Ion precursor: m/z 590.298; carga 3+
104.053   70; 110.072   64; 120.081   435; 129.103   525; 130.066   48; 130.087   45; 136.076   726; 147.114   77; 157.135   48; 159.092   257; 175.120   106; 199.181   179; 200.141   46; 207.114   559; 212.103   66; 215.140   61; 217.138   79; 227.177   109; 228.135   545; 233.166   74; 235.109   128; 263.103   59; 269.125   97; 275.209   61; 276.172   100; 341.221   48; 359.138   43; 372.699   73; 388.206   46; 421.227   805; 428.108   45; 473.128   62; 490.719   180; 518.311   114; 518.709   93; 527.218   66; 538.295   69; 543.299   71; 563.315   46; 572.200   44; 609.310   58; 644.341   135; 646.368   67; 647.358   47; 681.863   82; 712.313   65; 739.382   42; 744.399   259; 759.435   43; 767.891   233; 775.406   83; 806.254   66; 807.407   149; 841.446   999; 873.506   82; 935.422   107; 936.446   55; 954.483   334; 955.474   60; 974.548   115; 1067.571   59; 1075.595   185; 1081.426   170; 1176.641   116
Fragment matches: y1-18 at 129.10; y1-17 at 130.09; imm Y at 136.08; y1 at 147.11; imm W at 159.09; a2 at 207.11; b2 at 235.11; y2 at 275.21; GDW internal at 359.14; y4 at 518.31; y5 at 646.37; y11(2+) at 681.86; y12(2+) at 739.38; y13(2+) at 767.89; y7 at 873.51; y8 at 974.55; y9 at 1075.60; y10 at 1176.64
Rank 1: AYGDWTTTNLQGWKK
Estimated confidence: 99%
Calculated mass: 1767.8580 Da | Explained intensity: 35% | Backbone bonds with an ion: 11 of 14 | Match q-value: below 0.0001 | Precursor neutral mass: 1767.872 Da | Order taken from the database: A1-Y2, N9-L10, G12-W13

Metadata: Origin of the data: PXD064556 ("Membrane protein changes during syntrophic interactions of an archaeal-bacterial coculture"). Species listed for the study: Nitratidesulfovibrio vulgaris str. Hildenborough and Methanococcus maripaludis S2. Recorded for this sample: material: whole cells; medium: CCMA medium, anaerobic, 37 °C; time: stationary phase. The peptides result from digestion with trypsin. These are HCD spectra acquired on Orbitrap Exploris 480.